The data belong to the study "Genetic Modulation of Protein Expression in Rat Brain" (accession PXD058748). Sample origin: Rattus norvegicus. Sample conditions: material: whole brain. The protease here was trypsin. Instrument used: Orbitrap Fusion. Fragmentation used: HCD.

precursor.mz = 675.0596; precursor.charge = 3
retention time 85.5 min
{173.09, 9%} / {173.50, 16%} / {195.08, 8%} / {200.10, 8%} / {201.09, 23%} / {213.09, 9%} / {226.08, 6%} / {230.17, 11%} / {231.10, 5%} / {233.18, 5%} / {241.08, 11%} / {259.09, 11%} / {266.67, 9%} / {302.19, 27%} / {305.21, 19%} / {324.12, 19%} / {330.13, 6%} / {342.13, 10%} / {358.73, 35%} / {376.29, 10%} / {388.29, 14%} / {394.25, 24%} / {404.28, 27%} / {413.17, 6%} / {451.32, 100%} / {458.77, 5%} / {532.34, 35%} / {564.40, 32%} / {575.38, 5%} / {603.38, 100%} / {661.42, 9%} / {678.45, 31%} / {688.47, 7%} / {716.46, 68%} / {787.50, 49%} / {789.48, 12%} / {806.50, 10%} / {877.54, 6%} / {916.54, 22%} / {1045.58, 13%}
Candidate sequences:
1. (tmtpro)-VQALAEETAQNLK(tmtpro) (0.99)
Modified residues: a TMTpro tag on the N-terminus and a TMTpro tag on K13
Elemental formula: C76[13C]14H153N19[15N]4O28
Theoretical neutral mass: 2022.1607 Da
Share of listed intensity explained: 76%
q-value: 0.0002
Protein match: Exocyst complex component 8 (Exoc8, O54924)
Location: 44-56
Species: Rattus norvegicus
Precursor neutral mass: 2022.157 Da
Order not shown by the fragments: none
Annotation: internal TA (173.09) | internal QA (200.10) | internal AE (201.09) | internal ET-H2O (213.09) | internal ET (231.10) | internal EE-H2O (241.08) | internal EE (259.09) | tag ion (305.21) | internal AEE (330.13) | a(1) (376.29) | b(1) (404.28) | y(1) (451.32) | b(2) (532.34) | y(2) (564.40) | a(3) (575.38) | b(3) (603.38) | y(3)-NH3 (661.42) | y(3) (678.45) | a(4) (688.47) | b(4) (716.46) | b(5) (787.50) | y(4)-NH3 (789.48) | y(4) (806.50) | y(5) (877.54) | b(6) (916.54) | b(7) (1045.58)